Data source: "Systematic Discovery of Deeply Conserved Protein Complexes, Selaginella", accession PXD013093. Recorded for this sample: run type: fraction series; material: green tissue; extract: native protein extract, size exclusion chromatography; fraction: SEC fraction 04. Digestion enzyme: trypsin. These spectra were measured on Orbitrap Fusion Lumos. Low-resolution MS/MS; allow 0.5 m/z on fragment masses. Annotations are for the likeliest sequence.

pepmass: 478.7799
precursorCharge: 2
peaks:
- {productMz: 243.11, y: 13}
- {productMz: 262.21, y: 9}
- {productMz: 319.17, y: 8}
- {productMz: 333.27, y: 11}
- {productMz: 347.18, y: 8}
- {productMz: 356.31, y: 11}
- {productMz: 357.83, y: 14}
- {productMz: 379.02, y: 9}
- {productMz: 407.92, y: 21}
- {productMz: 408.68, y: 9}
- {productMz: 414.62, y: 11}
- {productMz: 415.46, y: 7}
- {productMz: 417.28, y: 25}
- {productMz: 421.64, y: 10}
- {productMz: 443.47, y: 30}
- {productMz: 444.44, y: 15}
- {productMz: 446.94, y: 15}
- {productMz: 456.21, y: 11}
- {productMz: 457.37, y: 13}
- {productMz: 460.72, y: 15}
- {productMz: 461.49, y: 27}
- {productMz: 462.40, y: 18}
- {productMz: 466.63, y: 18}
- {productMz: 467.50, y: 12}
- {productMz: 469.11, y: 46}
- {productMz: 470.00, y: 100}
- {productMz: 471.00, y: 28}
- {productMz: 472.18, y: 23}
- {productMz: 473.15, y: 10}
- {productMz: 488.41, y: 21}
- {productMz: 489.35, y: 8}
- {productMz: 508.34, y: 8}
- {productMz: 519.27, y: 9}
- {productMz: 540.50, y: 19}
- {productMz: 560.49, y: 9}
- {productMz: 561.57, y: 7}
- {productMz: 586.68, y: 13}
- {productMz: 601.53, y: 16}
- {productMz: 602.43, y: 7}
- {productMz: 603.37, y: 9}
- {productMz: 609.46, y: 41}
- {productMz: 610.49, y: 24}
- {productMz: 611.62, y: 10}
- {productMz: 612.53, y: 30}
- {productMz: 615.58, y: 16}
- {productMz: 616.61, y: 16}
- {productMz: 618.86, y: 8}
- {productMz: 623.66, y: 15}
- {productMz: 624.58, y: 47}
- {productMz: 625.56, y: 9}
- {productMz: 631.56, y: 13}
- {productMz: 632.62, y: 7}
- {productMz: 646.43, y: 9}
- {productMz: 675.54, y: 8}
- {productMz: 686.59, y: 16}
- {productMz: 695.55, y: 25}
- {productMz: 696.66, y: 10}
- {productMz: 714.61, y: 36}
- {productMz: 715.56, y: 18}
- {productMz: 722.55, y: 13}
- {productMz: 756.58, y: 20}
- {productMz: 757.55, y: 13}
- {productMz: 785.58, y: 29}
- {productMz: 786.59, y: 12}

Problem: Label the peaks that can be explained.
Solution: 417.28 = y4 | 488.41 = y5 +A | 601.53 = y6 +L | 714.61 = y7 +I | 243.11 = b2 +LE | 356.31 = b3 +I | 540.50 = b5 +LA | 470.00 = prec-H2O^2 | 489.35 = y5+i | 602.43 = y6+i | 715.56 = y7+i

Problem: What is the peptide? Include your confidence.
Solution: LEILAGNAR, probability 98%

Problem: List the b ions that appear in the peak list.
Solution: b2, b3 and b5.

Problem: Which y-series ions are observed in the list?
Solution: y4, y5, y6 and y7.

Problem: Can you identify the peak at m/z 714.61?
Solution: The signal at m/z 714.61 is annotated y7: the last 7 residues (ILAGNAR), charge 1+.

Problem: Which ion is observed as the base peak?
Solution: m/z 470.00, ion prec-H2O^2, the whole peptide after loss of water.